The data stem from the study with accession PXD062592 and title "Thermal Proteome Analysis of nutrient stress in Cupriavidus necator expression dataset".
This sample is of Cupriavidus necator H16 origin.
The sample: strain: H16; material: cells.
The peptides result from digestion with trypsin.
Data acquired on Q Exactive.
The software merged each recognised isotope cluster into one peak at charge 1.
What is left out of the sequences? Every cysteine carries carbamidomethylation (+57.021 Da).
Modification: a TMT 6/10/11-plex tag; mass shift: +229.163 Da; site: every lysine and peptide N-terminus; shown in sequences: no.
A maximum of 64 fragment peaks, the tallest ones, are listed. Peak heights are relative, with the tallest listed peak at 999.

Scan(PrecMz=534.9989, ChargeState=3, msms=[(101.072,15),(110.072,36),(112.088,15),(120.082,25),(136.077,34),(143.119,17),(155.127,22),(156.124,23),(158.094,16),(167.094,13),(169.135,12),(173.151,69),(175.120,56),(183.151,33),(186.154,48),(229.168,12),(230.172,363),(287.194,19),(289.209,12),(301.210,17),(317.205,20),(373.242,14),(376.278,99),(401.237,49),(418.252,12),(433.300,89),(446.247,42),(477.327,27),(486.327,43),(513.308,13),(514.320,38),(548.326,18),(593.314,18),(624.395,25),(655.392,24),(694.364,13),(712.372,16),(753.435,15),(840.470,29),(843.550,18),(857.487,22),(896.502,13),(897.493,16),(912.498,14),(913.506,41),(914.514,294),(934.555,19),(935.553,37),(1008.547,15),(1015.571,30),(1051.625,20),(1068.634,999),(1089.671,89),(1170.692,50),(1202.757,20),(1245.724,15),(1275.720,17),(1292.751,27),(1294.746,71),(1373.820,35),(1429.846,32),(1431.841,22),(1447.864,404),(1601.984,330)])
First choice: GNLPSKDGK (confidence 0.80) or another sequence or form (confidence 0.20)
Measured neutral mass: 1601.975 Da
Matched peaks: cleaved tag (230.172) | b1 (287.194) | a2 (373.242) | y1 (376.278) | b2 (401.237) | y2 (433.300) | a3 (486.327) | b3 (514.320) | y3 (548.326) | y6 (1089.671) | b7 (1170.692) | y7 (1202.757)